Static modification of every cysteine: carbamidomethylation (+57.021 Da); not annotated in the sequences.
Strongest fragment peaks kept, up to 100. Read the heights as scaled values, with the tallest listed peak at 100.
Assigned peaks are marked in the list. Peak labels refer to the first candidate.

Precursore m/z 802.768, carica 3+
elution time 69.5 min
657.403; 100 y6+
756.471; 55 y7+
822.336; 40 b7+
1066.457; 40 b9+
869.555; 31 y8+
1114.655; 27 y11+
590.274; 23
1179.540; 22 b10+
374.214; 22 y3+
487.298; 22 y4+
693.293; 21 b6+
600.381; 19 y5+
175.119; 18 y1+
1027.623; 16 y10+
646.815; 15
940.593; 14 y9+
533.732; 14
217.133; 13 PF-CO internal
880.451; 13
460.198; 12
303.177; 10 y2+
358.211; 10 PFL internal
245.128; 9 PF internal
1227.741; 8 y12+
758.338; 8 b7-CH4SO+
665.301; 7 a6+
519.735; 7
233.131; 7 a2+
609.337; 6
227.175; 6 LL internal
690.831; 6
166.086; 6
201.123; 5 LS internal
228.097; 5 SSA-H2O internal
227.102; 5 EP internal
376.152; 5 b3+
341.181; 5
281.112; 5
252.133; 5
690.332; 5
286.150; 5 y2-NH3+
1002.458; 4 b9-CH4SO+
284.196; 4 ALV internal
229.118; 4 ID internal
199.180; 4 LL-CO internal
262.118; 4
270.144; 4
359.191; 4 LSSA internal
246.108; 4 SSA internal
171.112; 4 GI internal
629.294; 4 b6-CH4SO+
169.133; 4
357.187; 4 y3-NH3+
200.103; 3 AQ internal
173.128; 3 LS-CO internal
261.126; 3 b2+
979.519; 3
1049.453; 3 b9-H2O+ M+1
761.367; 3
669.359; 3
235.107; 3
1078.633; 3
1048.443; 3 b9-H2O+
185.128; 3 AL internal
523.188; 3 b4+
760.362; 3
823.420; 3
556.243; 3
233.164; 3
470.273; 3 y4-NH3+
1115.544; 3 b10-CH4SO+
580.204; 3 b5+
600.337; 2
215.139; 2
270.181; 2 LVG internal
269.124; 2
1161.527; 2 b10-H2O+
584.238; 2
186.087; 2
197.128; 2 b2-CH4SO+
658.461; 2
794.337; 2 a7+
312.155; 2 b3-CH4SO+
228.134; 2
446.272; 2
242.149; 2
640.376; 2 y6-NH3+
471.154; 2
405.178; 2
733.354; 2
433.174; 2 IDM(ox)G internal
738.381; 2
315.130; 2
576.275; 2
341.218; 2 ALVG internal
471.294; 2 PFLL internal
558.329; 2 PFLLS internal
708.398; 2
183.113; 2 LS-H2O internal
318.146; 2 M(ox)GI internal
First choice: M(ox)IDM(ox)GIEPFLLSSALVGLIAQR
ID confidence: fairly confident, 90%
Modifications: oxidation on M1 and oxidation on M4; Molecular formula: C107H180N26O32S2; Monoisotopic mass: 2405.2698 Da; Matched intensity: 77%; Backbone bonds with an ion: 19 of 21; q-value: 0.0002

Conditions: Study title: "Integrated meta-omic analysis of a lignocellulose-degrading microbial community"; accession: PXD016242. Proteolytic enzyme: trypsin. For these measurements the instrument was Q Exactive and fragmentation was done by HCD.